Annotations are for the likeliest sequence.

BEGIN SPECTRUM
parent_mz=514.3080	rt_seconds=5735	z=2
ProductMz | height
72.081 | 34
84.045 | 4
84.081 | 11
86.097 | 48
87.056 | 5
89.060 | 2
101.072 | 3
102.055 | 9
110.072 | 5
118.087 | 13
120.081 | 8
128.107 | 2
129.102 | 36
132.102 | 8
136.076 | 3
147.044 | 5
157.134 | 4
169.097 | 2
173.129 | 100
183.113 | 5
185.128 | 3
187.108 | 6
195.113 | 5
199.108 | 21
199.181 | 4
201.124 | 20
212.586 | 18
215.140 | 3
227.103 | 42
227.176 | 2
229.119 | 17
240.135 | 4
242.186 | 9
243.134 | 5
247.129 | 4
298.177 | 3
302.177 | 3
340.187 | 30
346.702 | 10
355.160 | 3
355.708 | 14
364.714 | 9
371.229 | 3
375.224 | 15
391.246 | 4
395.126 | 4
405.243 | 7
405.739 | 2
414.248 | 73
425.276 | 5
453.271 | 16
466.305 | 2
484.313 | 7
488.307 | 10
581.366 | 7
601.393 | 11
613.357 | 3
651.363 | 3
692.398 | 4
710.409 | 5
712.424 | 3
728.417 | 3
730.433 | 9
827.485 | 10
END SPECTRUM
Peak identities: 118.087: y1 +V, 247.129: y2 +E, 375.224: y3 +K, 488.307: y4 +L, 601.393: y5 +I, 730.433: y6 +E, 827.485: y7 +P, 414.248: y7^2+, 201.124: b2 +SL, 298.177: b3 +P, 391.246: b7^2+, 229.119: y2-H2O, 712.424: y6-H2O, 405.243: y7-H2O^2+, 183.113: b2-H2O, 173.129: a2, 199.108: int(PE-CO), 199.181: int(IL-CO), 215.140: int(EI-CO), 227.103: int(PE), 227.176: int(IL), 242.186: int(LK), 243.134: int(EI), 340.187: int(LPE), 371.229: int(LKE), 453.271: int(LPEI), 484.313: int(EILK), 581.366: int(PEILK), 710.409: int(PEILKE), 72.081: imm(V), 84.045: imm(E-H2O), 84.081: imm(K-NH3), 86.097: imm(L/I), 102.055: imm(E)
Assignment: SLPEILKEV, probability 0.60; SLPELIKEV, probability 0.40
Mass alone cannot separate the I and L versions.
Measured neutral mass: 1026.601 Da

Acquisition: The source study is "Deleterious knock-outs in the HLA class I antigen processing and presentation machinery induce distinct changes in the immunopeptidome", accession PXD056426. Origin (species): Homo sapiens. Recorded for this sample: strain: HAP1; material: cultured cells; extract: HLA class I immunopeptides (W6/32 immunoprecipitation). No enzymatic digestion preceded the measurement of these peptides. Acquisition details: instrument Q Exactive HF, fragmentation HCD.